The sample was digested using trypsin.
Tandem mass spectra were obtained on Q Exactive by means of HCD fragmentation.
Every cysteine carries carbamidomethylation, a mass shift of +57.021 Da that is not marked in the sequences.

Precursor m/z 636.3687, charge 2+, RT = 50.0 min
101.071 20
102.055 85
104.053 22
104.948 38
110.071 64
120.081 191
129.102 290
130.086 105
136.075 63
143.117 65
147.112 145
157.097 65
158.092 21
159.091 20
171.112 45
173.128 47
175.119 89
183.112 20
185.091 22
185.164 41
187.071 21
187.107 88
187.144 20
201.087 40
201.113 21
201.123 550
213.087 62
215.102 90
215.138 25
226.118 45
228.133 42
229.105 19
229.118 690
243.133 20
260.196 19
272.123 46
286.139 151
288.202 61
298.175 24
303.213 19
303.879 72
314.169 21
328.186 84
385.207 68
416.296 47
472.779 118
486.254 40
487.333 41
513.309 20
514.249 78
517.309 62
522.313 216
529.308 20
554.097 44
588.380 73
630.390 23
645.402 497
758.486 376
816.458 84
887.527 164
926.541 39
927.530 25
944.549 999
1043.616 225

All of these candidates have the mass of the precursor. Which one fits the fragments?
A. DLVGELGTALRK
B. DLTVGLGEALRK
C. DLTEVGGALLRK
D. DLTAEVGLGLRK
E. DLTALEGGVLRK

A - DLVGELGTALRK. Matching the b and y ions to the spectrum gives 16 for A, 8 for B, 6 for C, 6 for D and 6 for E.

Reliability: almost certain, 99%
What each peak is:
102.055	imm E
129.102	y1-H2O
130.086	y1-NH3
143.117	LG-CO internal
147.112	y1
157.097	VG internal
171.112	LG internal
187.071	GE internal
201.123	a2
215.138	EL-CO internal
229.118	b2
243.133	EL internal
286.139	VGE internal
303.213	y2
328.186	b3
385.207	b4
416.296	y3
472.779	y9^2
486.254	a5
487.333	y4
513.309	y10-H2O^2
514.249	b5
522.313	y10^2
588.380	y5
645.402	y6
758.486	y7
887.527	y8
926.541	y9-H2O
927.530	y9-NH3
944.549	y9
1043.616	y10